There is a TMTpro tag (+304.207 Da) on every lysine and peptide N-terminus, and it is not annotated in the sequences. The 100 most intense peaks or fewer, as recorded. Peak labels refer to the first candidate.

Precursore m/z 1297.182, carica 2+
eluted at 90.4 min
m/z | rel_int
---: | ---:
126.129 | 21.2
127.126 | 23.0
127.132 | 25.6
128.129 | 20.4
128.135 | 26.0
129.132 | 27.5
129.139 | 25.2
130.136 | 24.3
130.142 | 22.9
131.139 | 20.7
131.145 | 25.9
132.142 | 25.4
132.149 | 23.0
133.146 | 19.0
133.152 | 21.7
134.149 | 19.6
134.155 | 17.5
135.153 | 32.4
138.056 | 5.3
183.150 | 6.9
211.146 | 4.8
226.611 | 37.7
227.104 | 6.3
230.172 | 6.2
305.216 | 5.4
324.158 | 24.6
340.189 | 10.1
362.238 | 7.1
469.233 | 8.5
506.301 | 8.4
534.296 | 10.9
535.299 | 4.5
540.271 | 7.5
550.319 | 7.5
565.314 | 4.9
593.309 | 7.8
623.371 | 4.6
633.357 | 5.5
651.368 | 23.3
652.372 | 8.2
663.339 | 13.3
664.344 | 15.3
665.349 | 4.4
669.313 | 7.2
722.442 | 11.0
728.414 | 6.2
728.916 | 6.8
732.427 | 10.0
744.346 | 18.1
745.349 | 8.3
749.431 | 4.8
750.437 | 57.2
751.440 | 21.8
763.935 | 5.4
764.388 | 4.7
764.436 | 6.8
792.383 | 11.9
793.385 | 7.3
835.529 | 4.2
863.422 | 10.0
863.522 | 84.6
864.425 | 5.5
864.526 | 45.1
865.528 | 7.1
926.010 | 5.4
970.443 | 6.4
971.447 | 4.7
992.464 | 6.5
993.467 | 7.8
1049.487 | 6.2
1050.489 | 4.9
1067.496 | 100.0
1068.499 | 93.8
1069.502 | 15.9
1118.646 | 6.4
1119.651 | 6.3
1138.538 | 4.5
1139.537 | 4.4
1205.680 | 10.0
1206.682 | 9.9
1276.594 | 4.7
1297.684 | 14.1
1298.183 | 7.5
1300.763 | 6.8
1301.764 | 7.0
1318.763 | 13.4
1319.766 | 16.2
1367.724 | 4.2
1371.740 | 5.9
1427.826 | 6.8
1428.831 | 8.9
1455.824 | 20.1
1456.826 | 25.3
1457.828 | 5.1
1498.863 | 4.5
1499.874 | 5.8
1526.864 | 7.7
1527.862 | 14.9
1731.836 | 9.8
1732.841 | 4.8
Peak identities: 744.35: y7, 970.44: y9 +PE, 1067.50: y10 +P, 1138.54: y11 +A, 362.24: b1 +G, 550.32: b3 +TS, 651.37: b4 +T, 750.44: b5 +V, 863.52: b6 +L, 1118.65: b9 +PSA, 1205.68: b10 +S, 1318.76: b11 +L, 1455.82: b12 +H, 728.41: b12²⁺, 1526.86: b13 +A, 763.94: b13²⁺, 1049.49: y10-H2O, 633.36: b4-H2O, 732.43: b5-H2O, 1300.76: b11-H2O, 623.37: a4, 722.44: a5, 835.53: a6, 1427.83: a12, 1498.86: a13, 183.15: internal LP-CO, 211.15: internal LP, 227.10: internal PE, 324.16: internal PPE, 340.19: internal EPI, 469.23: internal EPIE, 534.30: internal PPEPI, 540.27: internal PIEEA, 593.31: internal PSASLH, 663.34: internal PPEPIE, 669.31: internal PIEEAE, 305.22: intact tag, 126.13: reporter ion, 127.13: reporter ion, 127.13: reporter ion, 128.13: reporter ion, 128.14: reporter ion, 129.13: reporter ion, 129.14: reporter ion, 130.14: reporter ion, 130.14: reporter ion, 131.14: reporter ion, 131.15: reporter ion, 132.14: reporter ion, 132.15: reporter ion, 133.15: reporter ion, 133.15: reporter ion, 134.15: reporter ion, 134.16: reporter ion, 135.15: reporter ion, 535.30: internal PPEPI M+1, 652.37: b4 M+1, 728.92: b12²⁺ M+1, 745.35: y7 M+1, 751.44: b5 M+1, 764.44: b13²⁺ M+1, 864.53: b6 M+1, 865.53: b6 M+2, 971.45: y9 M+1, 1050.49: y10-H2O M+1, 1068.50: y10 M+1, 1069.50: y10 M+2, 1119.65: b9 M+1, 1139.54: y11 M+1, 1206.68: b10 M+1, 1301.76: b11-H2O M+1, 1319.77: b11 M+1, 1428.83: a12 M+1, 1456.83: b12 M+1, 1457.83: b12 M+2, 1499.87: a13 M+1
Candidates:
- GTSTVLPSASLHAPPEPIEEAEG [almost certain, 99%]
Modified residues: only the fixed ones; Theoretical neutral mass: 2592.3244 Da; Matched intensity: 86%; Bonds covered: 12 of 22; Protein: Protein FAM117B (Fam117b, Q3U3E2); Residues: 562-584; Protein's organism: Mus musculus; Order not shown by the fragments: T2-S3, P7-A9, P15-E16, P17-G23

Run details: Source organism: Mus musculus. Conditions of this sample: run type: fraction series; material: neocortex; fraction: basic pH fraction 54. Proteolytic enzyme: trypsin. The mass spectrometer used was Orbitrap Exploris 480, with HCD as the fragmentation method.